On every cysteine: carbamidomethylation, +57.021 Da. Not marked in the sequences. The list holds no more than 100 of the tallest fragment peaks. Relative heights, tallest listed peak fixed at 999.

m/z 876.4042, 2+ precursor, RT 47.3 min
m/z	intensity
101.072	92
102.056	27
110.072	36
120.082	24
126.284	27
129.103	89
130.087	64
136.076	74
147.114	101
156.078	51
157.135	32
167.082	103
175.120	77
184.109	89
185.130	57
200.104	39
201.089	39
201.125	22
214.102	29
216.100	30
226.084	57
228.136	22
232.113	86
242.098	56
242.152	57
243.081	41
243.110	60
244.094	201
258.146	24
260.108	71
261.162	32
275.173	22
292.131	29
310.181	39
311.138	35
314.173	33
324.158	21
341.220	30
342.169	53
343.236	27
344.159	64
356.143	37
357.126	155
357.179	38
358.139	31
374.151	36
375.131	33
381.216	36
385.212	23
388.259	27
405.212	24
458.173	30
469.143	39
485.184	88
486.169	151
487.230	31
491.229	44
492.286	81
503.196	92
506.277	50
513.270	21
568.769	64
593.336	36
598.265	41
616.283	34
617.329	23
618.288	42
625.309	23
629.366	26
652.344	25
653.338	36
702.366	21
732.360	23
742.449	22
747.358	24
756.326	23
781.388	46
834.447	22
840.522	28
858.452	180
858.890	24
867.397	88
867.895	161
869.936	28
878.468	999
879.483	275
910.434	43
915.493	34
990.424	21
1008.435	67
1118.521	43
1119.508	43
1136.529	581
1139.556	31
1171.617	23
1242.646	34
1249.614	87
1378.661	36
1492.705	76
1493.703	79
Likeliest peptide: QMNELPEEERDAYK, very high
Modifications: none | Elemental formula: C73H114N20O28S | Matched intensity: 43% | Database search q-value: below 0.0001 | Source protein: Mitochondrial 37S ribosomal protein PET123 (CAALFM_C600550WA, Q59NG6) | Protein's organism: Candida albicans | Precursor neutral mass: 1750.794 Da | Order taken from the database: Q1-M2, P6-E7, R10-D11
Peaks accounted for: 101.072 a1 | 102.056 imm E | 129.103 y1-H2O | 130.087 y1-NH3 | 136.076 imm Y | 147.114 y1 | 232.113 a2 | 242.098 b2-H2O | 243.081 b2-NH3 | 260.108 b2 | 310.181 y2 | 356.143 b3-H2O | 357.126 b3-NH3 | 357.179 int(NEL) | 374.151 b3 | 381.216 y3 | 485.184 b4-H2O | 486.169 b4-NH3 | 503.196 b4 | 568.769 y9²⁺ | 598.265 b5-H2O | 616.283 b5 | 625.309 y10²⁺ | 652.344 y5 | 756.326 int(PEEERD) | 781.388 y6 | 867.397 parent-H2O²⁺ | 867.895 parent-NH3²⁺ | 910.434 y7 | 1118.521 y9-H2O | 1119.508 y9-NH3 | 1136.529 y9 | 1249.614 y10 | 1378.661 y11 | 1492.705 y12 | 1493.703 y12+i

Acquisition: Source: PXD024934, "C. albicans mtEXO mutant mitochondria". Sample origin: Candida albicans. The sample: material: isolated mitochondria; extract: FASP trypsin digest. The digesting enzyme was trypsin. MS/MS on LTQ Orbitrap Elite, fragmentation by HCD.